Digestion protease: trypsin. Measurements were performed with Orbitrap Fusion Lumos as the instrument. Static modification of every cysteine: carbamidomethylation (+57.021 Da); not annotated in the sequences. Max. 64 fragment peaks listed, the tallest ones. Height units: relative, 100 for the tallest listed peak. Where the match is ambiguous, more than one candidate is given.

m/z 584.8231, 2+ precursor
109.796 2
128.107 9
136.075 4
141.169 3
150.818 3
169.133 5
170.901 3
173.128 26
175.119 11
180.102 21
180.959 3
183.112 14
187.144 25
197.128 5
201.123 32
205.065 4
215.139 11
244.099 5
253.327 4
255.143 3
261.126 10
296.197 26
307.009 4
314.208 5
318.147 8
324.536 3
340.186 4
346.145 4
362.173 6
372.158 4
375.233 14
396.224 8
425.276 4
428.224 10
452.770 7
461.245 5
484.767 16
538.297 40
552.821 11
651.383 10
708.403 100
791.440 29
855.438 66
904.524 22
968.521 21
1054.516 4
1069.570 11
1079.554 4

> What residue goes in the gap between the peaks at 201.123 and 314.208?
Gap 113.085: leucine or isoleucine (L/I), residue mass 113.084.

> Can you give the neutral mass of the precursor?
The expression (m/z − 1.00728) × 2 evaluates to 1167.632 Da.

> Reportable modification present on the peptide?
Yes. To report: oxidation on M4.

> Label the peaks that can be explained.
175.119: y1, 375.233: y3, 538.297: y4, 651.383: y5, 708.403: y6, 855.438: y7, 428.224: y7++, 968.521: y8, 484.767: y8++, 1069.570: y9, 201.123: b2, 314.208: b3, 461.245: b4, 791.440: y7-CH4SO, 396.224: y7-CH4SO++, 904.524: y8-CH4SO, 183.112: b2-H2O, 296.197: b3-H2O, 173.128: a2, 552.821: prec-CH4SO++, 187.144: internal TI-CO, 197.128: internal TI-H2O, 205.065: internal M[+15.9949]G, 215.139: internal TI, 261.126: internal IM[+15.9949], 318.147: internal IM[+15.9949]G, 362.173: internal TIM[+15.9949], 136.075: Imm-Y

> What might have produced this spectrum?
VTIM[+15.9949]GIYSIR [very strong, 99%]

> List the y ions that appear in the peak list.
y1, y3, y4, y5, y6, y7, y8 and y9.

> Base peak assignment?
The peak at m/z 708.403 is y6: the last 6 residues (GIYSIR), charge 1+.

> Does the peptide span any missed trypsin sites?
None present.